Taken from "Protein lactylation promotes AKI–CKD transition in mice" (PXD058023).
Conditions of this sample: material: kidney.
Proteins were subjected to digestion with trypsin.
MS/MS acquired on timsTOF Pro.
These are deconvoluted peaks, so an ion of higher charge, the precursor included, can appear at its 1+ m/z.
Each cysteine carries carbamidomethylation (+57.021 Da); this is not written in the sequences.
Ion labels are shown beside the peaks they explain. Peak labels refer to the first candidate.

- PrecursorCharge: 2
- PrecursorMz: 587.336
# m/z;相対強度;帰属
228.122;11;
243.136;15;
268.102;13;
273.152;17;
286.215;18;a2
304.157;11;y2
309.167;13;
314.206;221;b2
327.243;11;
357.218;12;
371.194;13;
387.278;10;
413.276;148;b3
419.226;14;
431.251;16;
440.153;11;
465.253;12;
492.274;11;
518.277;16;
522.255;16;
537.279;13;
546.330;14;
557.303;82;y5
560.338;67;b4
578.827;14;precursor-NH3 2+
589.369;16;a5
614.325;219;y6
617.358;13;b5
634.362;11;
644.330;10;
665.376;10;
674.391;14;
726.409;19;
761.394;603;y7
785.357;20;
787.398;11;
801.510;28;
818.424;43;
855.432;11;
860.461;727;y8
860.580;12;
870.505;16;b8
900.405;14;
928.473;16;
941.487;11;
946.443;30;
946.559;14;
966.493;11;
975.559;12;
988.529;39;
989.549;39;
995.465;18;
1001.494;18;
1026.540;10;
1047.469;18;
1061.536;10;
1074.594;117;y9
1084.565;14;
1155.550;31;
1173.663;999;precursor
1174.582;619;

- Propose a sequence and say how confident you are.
  VK(+86.04)VFGPGVER, probability 0.90

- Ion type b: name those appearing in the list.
  b2, b3, b4, b5 and b8.

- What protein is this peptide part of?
  Filamin-B (Flnb, Q80X90), residues 745 to 754.

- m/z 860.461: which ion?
  Identity of m/z 860.461: y8 - the last 8 residues (VFGPGVER), charge 1+.